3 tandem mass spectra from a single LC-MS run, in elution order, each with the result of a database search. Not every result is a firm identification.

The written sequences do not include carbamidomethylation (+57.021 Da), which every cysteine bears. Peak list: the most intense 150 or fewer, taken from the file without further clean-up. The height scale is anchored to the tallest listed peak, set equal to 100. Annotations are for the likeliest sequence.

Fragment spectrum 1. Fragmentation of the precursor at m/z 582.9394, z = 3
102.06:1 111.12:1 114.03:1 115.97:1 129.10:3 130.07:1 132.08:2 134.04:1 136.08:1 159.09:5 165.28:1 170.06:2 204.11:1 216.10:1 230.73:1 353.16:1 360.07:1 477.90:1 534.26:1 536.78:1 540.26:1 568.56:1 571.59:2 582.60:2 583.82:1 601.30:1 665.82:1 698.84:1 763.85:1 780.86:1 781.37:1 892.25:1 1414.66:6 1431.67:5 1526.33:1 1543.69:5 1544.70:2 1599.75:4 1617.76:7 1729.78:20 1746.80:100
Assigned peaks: 536.78 y8++, 601.30 y9++ +E, 665.82 y10++ +E, 1431.67 y11 +T, 477.90 y11+++, 780.86 y12++ +E, 1599.75 b12, 1414.66 y11-NH3, 1543.69 y12-NH3, 534.26 b8-NH3++, 1746.80 precursor, 102.06 E immonium, 159.09 W immonium, 1544.70 y12-NH3 isotope
Leading candidate: WETEERPRTREEE 0.99
Source protein: Peroxiredoxin-4 (PRDX4, Q13162) | Observed mass: 1745.796 Da

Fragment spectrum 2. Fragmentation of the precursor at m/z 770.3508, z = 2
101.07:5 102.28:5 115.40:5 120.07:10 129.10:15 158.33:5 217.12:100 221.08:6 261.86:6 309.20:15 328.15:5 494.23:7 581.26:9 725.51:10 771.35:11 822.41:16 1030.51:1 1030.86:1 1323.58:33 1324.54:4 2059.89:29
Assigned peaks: 120.07 y1 +T, 217.12 y2 +P, 494.23 b4, 581.26 b5 +S, 822.41 b7 +LQ, 1323.58 b12, 328.15 y3-H2O, 101.07 Q immonium
Leading candidate: HVQESLQDEGAEPT 0.90
Source protein: Ezrin (EZR, P15311) | Observed mass: 1538.687 Da

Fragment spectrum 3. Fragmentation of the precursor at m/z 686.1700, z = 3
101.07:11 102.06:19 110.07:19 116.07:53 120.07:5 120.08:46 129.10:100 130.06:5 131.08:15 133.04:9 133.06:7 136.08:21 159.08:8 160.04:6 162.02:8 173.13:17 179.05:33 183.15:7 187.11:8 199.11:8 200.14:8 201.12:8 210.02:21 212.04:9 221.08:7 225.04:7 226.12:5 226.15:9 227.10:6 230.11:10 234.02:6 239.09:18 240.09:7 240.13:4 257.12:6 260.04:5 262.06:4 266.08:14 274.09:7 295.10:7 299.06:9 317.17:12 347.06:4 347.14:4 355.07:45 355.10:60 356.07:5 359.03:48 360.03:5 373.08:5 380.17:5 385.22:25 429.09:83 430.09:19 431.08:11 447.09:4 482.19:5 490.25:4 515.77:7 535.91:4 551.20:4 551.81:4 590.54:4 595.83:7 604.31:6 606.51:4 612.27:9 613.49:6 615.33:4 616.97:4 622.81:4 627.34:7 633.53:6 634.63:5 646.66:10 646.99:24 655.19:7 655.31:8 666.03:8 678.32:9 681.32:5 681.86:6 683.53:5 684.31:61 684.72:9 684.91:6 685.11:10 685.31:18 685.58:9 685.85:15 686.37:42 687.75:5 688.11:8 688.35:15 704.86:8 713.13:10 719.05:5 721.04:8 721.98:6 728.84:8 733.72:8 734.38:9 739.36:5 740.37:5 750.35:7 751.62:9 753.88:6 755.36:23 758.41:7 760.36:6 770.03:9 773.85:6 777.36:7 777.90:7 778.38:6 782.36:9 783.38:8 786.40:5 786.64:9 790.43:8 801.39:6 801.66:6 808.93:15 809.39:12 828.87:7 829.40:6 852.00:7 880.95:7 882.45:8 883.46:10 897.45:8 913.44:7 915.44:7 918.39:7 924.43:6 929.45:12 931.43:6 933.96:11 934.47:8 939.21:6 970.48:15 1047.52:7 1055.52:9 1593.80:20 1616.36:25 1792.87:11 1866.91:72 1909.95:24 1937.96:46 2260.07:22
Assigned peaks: nothing assigned
Leading candidate: no reliable match
Observed mass: 2055.488 Da

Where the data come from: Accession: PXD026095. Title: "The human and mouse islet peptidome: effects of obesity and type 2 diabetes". The study's record names Homo sapiens and Mus musculus. Protease treatment was omitted before the peptides were measured. Spectra were acquired on Q Exactive.